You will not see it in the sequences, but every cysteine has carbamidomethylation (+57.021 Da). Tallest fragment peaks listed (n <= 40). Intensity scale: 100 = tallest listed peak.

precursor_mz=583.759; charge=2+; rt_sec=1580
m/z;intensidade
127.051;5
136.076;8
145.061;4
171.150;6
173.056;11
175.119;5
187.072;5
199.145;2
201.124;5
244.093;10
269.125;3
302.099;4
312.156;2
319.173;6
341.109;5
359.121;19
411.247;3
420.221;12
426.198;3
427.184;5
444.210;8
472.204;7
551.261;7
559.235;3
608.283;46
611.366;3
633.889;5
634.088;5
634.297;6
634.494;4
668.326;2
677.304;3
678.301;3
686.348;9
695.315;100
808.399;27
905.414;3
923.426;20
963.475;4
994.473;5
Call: GDADLSGMTGSR (99%)
Mods: none; Chemical formula: C44H75N15O20S; Monoisotopic mass: 1165.5034 Da; From protein: Serpin B3 (SERPINB3, P29508); Protein's organism: Homo sapiens; Residues whose order the peaks leave open: G1-D2, G10-S11
Fragment annotation: y1 = 175.119; y3 = 319.173; y4 = 420.221; y5 = 551.261; y6 = 608.283; y7 = 695.315; y8 = 808.399; y9 = 923.426; b2 = 173.056; b3 = 244.093; b4 = 359.121; b5 = 472.204; b6 = 559.235; y7-H2O = 677.304; y9-H2O = 905.414; b4-H2O = 341.109; a2 = 145.061; a5 = 444.210; int(DA) = 187.072; int(LS) = 201.124; int(DAD) = 302.099

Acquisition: The sample was prepared from Homo sapiens. These are HCD spectra.